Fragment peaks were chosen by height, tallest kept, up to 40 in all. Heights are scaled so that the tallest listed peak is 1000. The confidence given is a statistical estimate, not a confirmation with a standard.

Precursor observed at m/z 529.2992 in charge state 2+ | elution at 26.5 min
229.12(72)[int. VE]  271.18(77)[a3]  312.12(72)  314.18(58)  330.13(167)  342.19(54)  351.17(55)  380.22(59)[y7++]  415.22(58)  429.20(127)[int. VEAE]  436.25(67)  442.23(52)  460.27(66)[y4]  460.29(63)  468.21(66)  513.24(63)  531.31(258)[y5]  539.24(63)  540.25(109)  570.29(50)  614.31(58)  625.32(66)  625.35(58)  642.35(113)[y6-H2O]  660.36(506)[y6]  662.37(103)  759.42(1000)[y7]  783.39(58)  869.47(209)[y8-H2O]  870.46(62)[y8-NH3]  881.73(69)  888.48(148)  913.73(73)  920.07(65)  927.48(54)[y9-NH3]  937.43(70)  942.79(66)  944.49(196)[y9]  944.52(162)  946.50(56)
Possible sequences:
1. LGQVEAELAK - 0.99
PTMs: none
Chemical formula: C46H80N12O16
Calculated monoisotopic mass: 1056.5815 Da
Precursor error: +2.2 ppm
Share of listed intensity explained: 58%
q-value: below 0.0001
Protein match: 2-hydroxychromene-2-carboxylate isomerase (CCNA_00680, A0A0H3C7J7)
Species: Caulobacter vibrioides
Observed mass: 1056.584 Da
Order taken from the database: G2-Q3, E7-K10

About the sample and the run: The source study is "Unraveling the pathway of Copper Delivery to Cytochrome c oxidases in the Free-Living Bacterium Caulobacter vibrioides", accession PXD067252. Taxon: Caulobacter vibrioides NA1000. Recorded for this sample: strain: NA1000; material: whole cells. The protease here was trypsin. Instrument | timsTOF Pro.